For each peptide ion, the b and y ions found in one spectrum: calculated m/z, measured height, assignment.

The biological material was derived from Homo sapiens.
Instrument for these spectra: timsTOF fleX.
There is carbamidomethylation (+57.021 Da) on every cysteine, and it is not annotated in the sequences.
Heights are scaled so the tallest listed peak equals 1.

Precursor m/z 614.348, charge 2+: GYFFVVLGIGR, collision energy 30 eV
1007.6036  0.64 (y9+)
883.4713  0.30 (b8+)
860.5353  0.49 (y8+)
826.4498  0.78 (b7+)
713.4669  0.56 (y7+)
713.3657  0.10 (b6+)
614.3984  1.00 (y6+)
614.2973  0.10 (b5+)
515.3300  0.81 (y5+)
515.2289  0.68 (b4+)
402.2459  0.51 (y4+)
368.1605  0.30 (b3+)
345.2245  0.50 (y3+)

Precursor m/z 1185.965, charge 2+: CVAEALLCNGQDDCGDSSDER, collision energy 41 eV
1614.5391  0.49 (y14+)
1155.3855  0.51 (y10+)
917.4219  1.00 (b8+)
757.3913  0.35 (b7+)
644.3073  0.29 (b6+)
593.2526  0.74 (y5+)
506.2205  0.87 (y4+)

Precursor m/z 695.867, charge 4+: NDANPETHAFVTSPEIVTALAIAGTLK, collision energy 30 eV
1196.5331  0.18 (b11+)
1097.4647  0.32 (b10+)
1057.6616  0.32 (y11+)
1054.5184  0.35 (b20++)
958.5931  0.34 (y10+)
862.3997  0.34 (b16++)
857.5455  0.89 (y9+)
805.8577  0.61 (b15++)
786.5084  0.55 (y8+)
742.3002  0.62 (b7+)
741.3364  0.56 (b14++)
698.9241  0.66 (y14++)
673.4243  0.45 (y7+)
649.2940  0.29 (b12++)
602.3872  0.82 (y6+)
598.7702  0.33 (b11++)
489.3031  1.00 (y5+)
418.2660  0.31 (y4+)
415.1572  0.68 (b4+)

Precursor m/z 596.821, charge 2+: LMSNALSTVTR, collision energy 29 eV
1079.5514  0.48 (y10+)
948.5109  1.00 (y9+)
861.4789  0.58 (y8+)
818.4077  0.32 (b8+)
747.4359  0.58 (y7+)
676.3988  0.55 (y6+)
630.3279  0.15 (b6+)
563.3148  0.47 (y5+)
517.2439  0.58 (b5+)
476.2827  0.09 (y4+)
332.1638  0.27 (b3+)

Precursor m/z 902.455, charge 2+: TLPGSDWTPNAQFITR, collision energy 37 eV
1435.6964  0.35 (y12+)
1348.6644  0.15 (y11+)
1233.6375  0.26 (y10+)
1047.5582  0.22 (y9+)
946.5105  1.00 (y8+)
858.3992  0.56 (b8+)
849.4577  0.07 (y7+)
757.3515  0.34 (b7+)
735.4148  0.07 (y6+)
664.3777  0.42 (y5+)
571.2722  0.70 (b6+)
536.3191  0.24 (y4+)
389.2507  0.35 (y3+)

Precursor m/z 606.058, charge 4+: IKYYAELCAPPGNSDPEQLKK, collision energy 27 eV
1380.7118  0.36 (y13+)
1212.6219  0.19 (y11+)
1041.5073  0.30 (b8+)
881.4767  0.22 (b7+)
782.8768  0.76 (b14++)
768.3926  0.51 (b6+)
742.4457  0.10 (y6+)
690.8595  0.72 (y13++)
655.3409  0.75 (y12++)
645.3930  0.32 (y5+)
639.3501  0.47 (b5+)
606.8146  1.00 (y11++)
605.3022  0.66 (b10++)
405.2496  0.39 (b3+)

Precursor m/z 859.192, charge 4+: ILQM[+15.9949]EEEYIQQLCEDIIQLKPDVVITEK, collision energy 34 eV
1191.6511  0.50 (y20++)
1165.5446  0.26 (b9+)
1135.1090  0.70 (y19++)
1071.0797  0.58 (y18++)
1052.4604  0.10 (b8+)
1007.0505  0.36 (y17++)
950.5084  0.58 (y16++)
900.5037  0.19 (y8+)
889.3972  1.00 (b7+)
870.4931  0.48 (y15++)
502.2694  0.42 (b4+)

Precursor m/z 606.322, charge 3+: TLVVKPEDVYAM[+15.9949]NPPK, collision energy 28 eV
1276.5878  0.12 (y11+)
981.5615  0.35 (b9+)
882.4931  0.45 (b8+)
858.4554  0.57 (y15++)
836.3971  0.26 (y7+)
801.9135  0.71 (y14++)
752.3792  1.00 (y13++)
702.8450  0.41 (y12++)
673.3338  0.24 (y6+)
638.7975  0.29 (y11++)
602.2966  0.23 (y5+)
468.2364  0.47 (y8++)
455.2613  0.31 (y4+)
418.7022  0.52 (y7++)
314.2074  0.16 (b3+)

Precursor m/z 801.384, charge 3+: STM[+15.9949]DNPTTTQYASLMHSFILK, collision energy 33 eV
1146.6340  0.35 (y10+)
1107.5321  0.73 (y19++)
1093.4467  0.55 (b10+)
1075.5969  0.66 (y9+)
1034.0144  0.84 (y18++)
988.5648  0.21 (y8+)
976.5009  1.00 (y17++)
919.4795  0.43 (y16++)
898.3849  0.65 (b16++)
875.4808  0.40 (y7+)
864.3404  0.50 (b8+)
820.4293  0.66 (y14++)
769.9054  0.89 (y13++)
744.4403  0.41 (y6+)
662.2450  0.40 (b6+)
655.3523  0.32 (y11++)
607.3813  0.41 (y5+)
573.8206  0.51 (y10++)
565.1923  0.43 (b5+)
538.3021  0.46 (y9++)
520.3494  0.86 (y4+)
451.1493  0.43 (b4+)
260.1969  0.74 (y2+)